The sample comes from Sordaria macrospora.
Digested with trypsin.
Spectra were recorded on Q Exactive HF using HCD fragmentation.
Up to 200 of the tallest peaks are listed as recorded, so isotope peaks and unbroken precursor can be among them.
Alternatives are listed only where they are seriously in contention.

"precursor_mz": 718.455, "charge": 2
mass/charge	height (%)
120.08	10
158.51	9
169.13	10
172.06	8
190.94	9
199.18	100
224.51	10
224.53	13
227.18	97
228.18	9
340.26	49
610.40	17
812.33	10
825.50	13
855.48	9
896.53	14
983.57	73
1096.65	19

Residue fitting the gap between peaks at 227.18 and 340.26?
gap=113.08; residue=leucine or isoleucine (L/I); residue mass=113.08

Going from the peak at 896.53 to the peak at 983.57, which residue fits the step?
The step is 87.04; serine (S) has residue mass 87.03 and matches it.

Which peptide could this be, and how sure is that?
LILISANTPPLRK
Est. probability: 99%

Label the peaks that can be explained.
| m/z | ion |
|---|---|
| 199.18 | a2 |
| 227.18 | b2 |
| 983.57 | y9 |
| 340.26 | b3 |
| 1096.65 | y10 |
| 610.40 | y5 |
| 896.53 | y8 |
| 825.50 | y7 |

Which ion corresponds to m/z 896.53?
The peak at m/z 896.53 is y8: the last 8 residues (ANTPPLRK), charge 1+.

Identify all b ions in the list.
b2 and b3.

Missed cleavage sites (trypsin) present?
Cleavage was missed after R12, for a total of 1.

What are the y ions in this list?
y5, y7, y8, y9 and y10.